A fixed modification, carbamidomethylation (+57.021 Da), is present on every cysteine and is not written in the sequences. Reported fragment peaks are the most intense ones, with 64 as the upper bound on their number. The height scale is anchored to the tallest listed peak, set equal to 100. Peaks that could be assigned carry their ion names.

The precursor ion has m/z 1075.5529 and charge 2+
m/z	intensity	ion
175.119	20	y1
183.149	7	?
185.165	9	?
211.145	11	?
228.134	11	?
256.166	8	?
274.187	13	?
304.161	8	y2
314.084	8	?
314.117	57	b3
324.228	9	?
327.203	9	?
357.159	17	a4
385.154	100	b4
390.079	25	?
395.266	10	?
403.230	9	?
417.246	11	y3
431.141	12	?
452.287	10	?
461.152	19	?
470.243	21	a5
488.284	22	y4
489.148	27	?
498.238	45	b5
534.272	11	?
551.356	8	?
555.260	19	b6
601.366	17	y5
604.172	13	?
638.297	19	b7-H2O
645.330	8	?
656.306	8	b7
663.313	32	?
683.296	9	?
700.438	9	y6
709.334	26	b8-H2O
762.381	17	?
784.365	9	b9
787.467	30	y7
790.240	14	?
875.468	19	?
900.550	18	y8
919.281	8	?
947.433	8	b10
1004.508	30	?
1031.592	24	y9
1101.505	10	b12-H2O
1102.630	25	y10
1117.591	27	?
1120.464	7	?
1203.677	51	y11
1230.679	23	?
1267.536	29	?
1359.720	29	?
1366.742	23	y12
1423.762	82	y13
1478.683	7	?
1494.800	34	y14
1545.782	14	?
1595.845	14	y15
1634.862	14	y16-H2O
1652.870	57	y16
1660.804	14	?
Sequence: [Gln->pyro-Glu]-QAMAIGTAGYTAMLSVLALER [very high]
Mods: cyclisation to pyroglutamate on the N-terminus; Error: +0.0 ppm; Protein: Alcohol dehydrogenase (H16_A3330, Q0K6H2); Residues: 123-143; Species: Cupriavidus necator; Precursor neutral mass: 2149.091 Da; Order not fixed by the main ion series: Q1-M3

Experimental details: Biological source: Cupriavidus necator H16. Recorded for this sample: strain: H16 (DSM 428); genome: GCA_000009285.2; material: whole cells; setting: chemostat steady state; medium: minimal medium, ammonium limitation (fructose carbon source); dilution rate: 0.25 per hour. Protease: trypsin. Note that the data were acquired on Q Exactive HF with HCD fragmentation.